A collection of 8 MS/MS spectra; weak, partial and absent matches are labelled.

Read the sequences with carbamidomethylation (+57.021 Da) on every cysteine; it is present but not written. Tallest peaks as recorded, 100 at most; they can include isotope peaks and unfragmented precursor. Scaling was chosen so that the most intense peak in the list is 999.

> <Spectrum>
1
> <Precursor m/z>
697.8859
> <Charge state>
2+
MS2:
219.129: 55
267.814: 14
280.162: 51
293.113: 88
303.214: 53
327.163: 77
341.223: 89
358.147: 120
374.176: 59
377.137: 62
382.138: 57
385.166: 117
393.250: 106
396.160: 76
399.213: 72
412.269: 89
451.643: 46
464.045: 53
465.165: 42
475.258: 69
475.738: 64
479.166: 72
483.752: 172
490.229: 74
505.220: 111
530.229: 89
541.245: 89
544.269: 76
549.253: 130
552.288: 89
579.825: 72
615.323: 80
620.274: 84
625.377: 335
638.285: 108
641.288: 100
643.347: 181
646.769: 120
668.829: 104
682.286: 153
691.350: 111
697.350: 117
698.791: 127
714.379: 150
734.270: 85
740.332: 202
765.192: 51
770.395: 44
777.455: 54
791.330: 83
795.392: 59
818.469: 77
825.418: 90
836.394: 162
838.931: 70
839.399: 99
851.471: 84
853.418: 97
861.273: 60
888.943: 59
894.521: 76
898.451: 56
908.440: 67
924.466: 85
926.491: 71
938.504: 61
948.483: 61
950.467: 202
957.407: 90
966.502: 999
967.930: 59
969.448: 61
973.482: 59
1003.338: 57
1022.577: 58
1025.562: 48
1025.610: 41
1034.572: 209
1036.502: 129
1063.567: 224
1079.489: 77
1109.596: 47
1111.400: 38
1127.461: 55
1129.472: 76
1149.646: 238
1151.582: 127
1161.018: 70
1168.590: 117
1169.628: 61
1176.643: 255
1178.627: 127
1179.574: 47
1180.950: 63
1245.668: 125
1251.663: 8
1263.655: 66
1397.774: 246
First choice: ILNQRPEDPLSI
Probability correct: 0.99
Explained intensity: 29%
Taxon: Mus musculus
Precursor neutral mass: 1393.757 Da
Peaks accounted for:
- 219.13: y2
- 770.40: y7
- 926.49: y8
- 1168.59: y10
- 341.22: b3
- 625.38: b5
- 851.47: b7
- 966.50: b8
- 483.75: b8++
- 1063.57: b9
- 1176.64: b10
- 1263.66: b11
- 1151.58: y10-NH3
- 948.48: b8-H2O
- 579.83: b10-H2O++
- 1245.67: b11-H2O
- 938.50: a8

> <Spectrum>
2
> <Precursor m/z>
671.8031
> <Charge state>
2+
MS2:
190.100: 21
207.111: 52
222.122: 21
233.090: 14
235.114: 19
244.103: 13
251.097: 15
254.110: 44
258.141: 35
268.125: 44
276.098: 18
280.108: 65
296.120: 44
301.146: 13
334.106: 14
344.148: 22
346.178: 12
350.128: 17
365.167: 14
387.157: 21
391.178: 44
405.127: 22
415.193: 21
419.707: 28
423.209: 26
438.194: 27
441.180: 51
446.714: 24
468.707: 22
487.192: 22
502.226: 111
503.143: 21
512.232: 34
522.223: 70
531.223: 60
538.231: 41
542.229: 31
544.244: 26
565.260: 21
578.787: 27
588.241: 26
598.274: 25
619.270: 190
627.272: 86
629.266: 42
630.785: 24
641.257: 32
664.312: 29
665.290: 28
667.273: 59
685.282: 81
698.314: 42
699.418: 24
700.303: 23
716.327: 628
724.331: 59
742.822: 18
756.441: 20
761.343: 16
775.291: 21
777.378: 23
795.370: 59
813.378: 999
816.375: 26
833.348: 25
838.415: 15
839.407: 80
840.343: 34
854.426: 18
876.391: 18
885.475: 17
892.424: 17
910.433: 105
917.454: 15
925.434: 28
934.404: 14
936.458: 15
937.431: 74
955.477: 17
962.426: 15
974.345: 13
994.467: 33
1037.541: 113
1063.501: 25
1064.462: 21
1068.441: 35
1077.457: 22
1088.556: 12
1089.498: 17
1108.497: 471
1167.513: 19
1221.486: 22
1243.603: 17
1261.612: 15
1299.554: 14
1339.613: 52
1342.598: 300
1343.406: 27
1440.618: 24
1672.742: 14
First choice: SFDT(-18.01)PPPPMDEK
Probability correct: 0.70
Alternatives: SFD(-18.01)TPPPPMDEK, probability 0.15
Taxon: Mus musculus
Precursor neutral mass: 1341.592 Da
Peaks accounted for (first sequence):
- 391.18: y3
- 522.22: y4
- 619.27: y5
- 716.33: y6
- 813.38: y7
- 910.43: y8
- 1108.50: y10
- 350.13: b3
- 627.27: b6
- 724.33: b7
- 258.14: y2-H2O
- 698.31: y6-H2O
- 795.37: y7-H2O
- 892.42: y8-H2O
- 446.71: y8-H2O++
- 934.40: b9-H2O
- 207.11: a2
- 1342.60: precursor
- 441.18: internal PPMD
- 538.23: internal PPPMD
- 667.27: internal PPPMDE

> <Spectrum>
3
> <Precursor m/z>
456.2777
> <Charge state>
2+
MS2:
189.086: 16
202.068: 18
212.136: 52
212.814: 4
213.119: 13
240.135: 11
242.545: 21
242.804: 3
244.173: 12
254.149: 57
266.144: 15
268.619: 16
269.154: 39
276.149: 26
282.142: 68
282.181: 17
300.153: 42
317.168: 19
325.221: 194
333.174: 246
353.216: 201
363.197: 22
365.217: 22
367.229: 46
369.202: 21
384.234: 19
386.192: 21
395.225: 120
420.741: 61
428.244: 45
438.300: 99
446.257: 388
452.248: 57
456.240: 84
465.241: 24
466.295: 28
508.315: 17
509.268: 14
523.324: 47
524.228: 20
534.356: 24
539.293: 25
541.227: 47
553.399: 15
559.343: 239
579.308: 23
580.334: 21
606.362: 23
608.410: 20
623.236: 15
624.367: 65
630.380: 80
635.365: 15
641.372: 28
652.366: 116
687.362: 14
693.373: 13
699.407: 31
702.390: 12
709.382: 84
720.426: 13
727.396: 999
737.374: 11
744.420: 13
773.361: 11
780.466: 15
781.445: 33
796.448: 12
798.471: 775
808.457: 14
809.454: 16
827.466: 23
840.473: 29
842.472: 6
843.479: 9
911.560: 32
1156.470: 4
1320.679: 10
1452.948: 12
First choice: LVS(-18.01)ALLGEK
Probability correct: 0.85
Explained intensity: 48%
Precursor neutral mass: 910.541 Da
Peaks accounted for:
- 276.15: y2
- 333.17: y3
- 446.26: y4
- 559.34: y5
- 630.38: y6
- 699.41: y7
- 798.47: y8
- 282.18: b3
- 353.22: b4
- 466.30: b5
- 428.24: y4-H2O
- 780.47: y8-H2O
- 781.45: y8-NH3
- 325.22: a4
- 240.14: internal VS(-18.01)A
- 254.15: internal S(-18.01)AL
- 282.14: internal LGE-H2O
- 300.15: internal LGE

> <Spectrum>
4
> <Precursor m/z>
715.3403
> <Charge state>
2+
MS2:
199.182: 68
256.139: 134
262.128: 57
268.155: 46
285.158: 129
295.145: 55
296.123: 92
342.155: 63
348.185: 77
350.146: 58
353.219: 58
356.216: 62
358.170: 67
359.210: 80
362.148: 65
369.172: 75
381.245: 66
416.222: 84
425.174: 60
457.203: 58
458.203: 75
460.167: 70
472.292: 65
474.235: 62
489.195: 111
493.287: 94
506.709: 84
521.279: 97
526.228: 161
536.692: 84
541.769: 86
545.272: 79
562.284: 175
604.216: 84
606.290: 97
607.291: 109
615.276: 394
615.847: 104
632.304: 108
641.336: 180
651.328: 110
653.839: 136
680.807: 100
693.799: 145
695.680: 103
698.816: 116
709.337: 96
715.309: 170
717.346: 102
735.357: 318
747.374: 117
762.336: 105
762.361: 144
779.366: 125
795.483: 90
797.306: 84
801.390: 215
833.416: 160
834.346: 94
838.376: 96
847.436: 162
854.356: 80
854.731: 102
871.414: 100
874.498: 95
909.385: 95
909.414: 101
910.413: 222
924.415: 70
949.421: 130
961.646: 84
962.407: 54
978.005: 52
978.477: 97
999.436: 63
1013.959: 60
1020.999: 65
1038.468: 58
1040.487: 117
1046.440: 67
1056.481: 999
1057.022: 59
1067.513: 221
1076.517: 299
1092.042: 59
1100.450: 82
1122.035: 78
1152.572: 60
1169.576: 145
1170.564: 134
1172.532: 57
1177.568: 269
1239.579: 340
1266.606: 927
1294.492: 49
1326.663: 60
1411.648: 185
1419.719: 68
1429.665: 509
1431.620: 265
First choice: YPIFFFGTHETA
Probability correct: 0.99
Explained intensity: 25%
Precursor neutral mass: 1428.666 Da
Peaks accounted for:
- 457.20: y4
- 615.28: y6
- 762.34: y7
- 909.41: y8
- 1056.48: y9
- 1169.58: y10
- 1266.61: y11
- 521.28: b4
- 1239.58: b10
- 1038.47: y9-H2O
- 493.29: a4

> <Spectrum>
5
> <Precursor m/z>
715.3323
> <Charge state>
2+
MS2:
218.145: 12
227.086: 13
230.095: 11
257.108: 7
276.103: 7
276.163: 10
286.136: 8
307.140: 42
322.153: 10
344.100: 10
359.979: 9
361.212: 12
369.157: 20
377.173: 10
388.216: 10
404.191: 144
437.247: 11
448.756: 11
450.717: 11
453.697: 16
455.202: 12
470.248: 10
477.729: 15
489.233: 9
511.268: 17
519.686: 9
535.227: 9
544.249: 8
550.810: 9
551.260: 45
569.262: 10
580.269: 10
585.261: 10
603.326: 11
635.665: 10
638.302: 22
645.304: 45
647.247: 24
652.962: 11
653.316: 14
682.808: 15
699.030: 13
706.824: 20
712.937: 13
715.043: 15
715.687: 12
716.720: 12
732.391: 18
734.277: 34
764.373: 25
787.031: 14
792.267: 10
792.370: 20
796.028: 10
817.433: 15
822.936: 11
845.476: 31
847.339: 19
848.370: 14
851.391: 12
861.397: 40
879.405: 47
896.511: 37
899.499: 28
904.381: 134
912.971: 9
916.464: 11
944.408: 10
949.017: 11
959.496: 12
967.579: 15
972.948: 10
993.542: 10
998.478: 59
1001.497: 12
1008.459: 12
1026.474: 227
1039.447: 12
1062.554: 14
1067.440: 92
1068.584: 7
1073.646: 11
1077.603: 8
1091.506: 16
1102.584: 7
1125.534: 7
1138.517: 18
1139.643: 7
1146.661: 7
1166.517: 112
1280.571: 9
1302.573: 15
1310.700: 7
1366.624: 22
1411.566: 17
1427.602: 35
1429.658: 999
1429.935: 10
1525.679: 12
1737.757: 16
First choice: M(+15.99)PLGFT(-18.01)FSFPCK
Probability correct: 0.30
Precursor neutral mass: 1428.650 Da
Peaks accounted for:
- 307.14: y2
- 404.19: y3
- 551.26: y4
- 638.30: y5
- 645.30: b6
- 792.37: b7
- 879.41: b8
- 1026.47: b9
- 851.39: y7-NH3
- 227.09: b2-H2O
- 544.25: b5-H2O
- 861.40: b8-H2O
- 1008.46: b9-H2O
- 764.37: a7
- 998.48: a9
- 706.82: precursor-NH3++
- 1429.66: precursor

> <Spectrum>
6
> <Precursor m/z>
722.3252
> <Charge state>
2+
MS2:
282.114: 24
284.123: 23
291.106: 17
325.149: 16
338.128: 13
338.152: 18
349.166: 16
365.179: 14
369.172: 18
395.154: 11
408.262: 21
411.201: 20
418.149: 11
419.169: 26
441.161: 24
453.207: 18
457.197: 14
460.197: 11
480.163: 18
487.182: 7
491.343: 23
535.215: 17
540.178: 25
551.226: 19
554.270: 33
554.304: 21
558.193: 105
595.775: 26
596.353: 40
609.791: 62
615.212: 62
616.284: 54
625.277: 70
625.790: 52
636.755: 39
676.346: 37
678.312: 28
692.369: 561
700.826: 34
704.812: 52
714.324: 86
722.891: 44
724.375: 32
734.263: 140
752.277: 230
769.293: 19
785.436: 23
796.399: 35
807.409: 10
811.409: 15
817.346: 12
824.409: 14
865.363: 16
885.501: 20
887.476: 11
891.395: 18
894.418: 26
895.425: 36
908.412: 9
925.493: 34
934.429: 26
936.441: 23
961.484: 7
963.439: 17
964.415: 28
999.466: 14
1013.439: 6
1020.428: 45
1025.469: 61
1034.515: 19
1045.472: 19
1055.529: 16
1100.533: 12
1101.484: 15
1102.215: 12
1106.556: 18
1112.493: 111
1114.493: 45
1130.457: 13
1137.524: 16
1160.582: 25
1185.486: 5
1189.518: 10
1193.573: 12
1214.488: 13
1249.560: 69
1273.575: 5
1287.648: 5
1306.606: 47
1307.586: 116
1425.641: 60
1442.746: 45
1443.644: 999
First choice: HGHSMSDPGISYR
Probability correct: 0.99
Explained intensity: 54%
Taxon: Mus musculus
Precursor neutral mass: 1442.636 Da
Peaks accounted for:
- 692.37: y6
- 807.41: y7
- 894.42: y8
- 1025.47: y9
- 1112.49: y10
- 1249.56: y11
- 625.28: y11++
- 1306.61: y12
- 419.17: b4
- 752.28: b7
- 616.28: y11-H2O++
- 734.26: b7-H2O
- 1443.64: precursor

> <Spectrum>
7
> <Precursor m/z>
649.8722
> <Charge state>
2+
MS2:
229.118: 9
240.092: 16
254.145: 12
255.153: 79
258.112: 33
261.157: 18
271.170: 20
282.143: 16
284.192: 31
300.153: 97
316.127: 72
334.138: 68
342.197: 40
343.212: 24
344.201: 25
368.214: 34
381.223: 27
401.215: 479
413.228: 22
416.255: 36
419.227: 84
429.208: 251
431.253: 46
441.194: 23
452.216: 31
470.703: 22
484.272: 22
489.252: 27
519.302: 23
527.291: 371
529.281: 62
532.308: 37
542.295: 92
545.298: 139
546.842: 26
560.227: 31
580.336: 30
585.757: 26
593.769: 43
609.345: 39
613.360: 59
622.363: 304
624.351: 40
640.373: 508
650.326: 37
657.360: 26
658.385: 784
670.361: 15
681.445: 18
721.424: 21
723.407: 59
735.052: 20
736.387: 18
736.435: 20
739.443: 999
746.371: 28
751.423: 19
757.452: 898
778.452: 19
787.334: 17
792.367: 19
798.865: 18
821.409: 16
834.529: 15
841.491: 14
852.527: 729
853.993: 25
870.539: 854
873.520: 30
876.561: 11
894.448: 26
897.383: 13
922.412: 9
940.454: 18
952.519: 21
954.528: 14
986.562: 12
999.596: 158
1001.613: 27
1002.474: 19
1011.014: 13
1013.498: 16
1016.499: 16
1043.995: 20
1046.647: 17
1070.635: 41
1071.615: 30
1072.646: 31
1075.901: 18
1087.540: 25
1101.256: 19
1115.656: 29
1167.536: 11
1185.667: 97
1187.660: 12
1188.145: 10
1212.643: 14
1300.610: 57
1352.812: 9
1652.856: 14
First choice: not identified
Precursor neutral mass: 1297.730 Da

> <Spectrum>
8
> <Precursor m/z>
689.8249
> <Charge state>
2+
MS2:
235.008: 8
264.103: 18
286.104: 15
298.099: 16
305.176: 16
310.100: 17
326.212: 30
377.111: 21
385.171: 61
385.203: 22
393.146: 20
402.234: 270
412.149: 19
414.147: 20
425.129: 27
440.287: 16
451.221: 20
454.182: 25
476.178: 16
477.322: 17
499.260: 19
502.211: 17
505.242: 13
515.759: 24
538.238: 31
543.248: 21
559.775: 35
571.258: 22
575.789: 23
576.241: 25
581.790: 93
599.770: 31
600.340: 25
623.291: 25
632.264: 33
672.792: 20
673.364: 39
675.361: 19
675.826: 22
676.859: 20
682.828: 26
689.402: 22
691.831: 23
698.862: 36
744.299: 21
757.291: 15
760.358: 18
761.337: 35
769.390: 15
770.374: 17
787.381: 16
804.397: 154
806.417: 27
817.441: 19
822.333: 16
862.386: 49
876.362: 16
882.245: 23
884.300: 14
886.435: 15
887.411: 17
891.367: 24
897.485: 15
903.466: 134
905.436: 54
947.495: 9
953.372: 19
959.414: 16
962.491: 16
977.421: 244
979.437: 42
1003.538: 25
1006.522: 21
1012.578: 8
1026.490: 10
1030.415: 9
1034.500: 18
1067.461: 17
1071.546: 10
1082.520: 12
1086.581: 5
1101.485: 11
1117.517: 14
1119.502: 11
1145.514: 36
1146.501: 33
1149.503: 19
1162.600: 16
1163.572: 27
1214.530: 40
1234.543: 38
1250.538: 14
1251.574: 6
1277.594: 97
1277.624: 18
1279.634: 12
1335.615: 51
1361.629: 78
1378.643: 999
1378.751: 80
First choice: TDCVVMRDPASK
Probability correct: 0.99
Explained intensity: 56%
Taxon: Mus musculus
Precursor neutral mass: 1377.635 Da
Peaks accounted for:
- 305.18: y3
- 402.23: y4
- 673.36: y6
- 804.40: y7
- 903.47: y8
- 581.79: y10++
- 1277.59: y11
- 377.11: b3
- 476.18: b4
- 862.39: b7
- 977.42: b8
- 1145.51: b10
- 385.20: y4-NH3
- 499.26: y5-H2O
- 787.38: y7-NH3
- 886.44: y8-NH3
- 959.41: b8-H2O
- 1214.53: b11-H2O
- 1117.52: a10
- 1378.64: precursor

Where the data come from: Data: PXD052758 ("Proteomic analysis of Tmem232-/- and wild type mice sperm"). The sample derives from Mus musculus. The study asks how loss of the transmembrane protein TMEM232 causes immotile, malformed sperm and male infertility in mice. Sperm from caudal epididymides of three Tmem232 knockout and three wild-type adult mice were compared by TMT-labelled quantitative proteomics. Digestion was done with trypsin. The instrument was timsTOF Pro. Charge deconvolution was applied to those fragments whose charge was readable.